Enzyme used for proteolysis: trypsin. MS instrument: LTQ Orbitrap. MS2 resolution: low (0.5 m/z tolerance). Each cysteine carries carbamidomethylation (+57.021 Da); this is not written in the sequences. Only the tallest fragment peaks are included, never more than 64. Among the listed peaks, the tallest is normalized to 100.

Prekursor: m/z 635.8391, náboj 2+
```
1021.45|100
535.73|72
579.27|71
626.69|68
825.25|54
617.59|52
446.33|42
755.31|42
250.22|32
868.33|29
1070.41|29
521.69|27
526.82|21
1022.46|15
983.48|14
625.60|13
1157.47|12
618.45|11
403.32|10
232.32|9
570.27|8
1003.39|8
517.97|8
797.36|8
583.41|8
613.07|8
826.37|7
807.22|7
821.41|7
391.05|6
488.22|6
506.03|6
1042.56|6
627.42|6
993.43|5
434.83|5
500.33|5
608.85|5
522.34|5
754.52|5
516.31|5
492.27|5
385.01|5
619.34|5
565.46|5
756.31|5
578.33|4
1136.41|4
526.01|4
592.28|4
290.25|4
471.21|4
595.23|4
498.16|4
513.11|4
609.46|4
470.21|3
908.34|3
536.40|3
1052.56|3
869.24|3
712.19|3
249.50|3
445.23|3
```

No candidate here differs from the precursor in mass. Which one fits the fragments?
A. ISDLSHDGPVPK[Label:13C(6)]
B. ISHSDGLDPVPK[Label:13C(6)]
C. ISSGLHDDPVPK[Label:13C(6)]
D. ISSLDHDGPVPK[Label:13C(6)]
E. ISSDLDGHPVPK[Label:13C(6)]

Result: E, ISSDLDGHPVPK[Label:13C(6)].

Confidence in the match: 0.99
Annotated peaks: 1021.45 (b10), 535.73 (y10++), 579.27 (y11++), 626.69 (prec-H2O++), 825.25 (b8), 446.33 (y4), 755.31 (y7), 250.22 (y2), 868.33 (y8), 1070.41 (y10), 526.82 (y10-H2O++), 1022.46 (b10 isotope), 983.48 (y9), 1157.47 (y11), 403.32 (b4), 232.32 (y2-H2O), 570.27 (y11-H2O++), 1003.39 (b10-H2O), 797.36 (a8), 583.41 (y5), 826.37 (b8 isotope), 807.22 (b8-H2O), 488.22 (a5), 993.43 (a10), 434.83 (y8++), 516.31 (b5), 492.27 (y9++), 385.01 (b4-H2O), 756.31 (y7 isotope), 498.16 (b5-H2O), 1052.56 (y10-H2O), 869.24 (y8 isotope)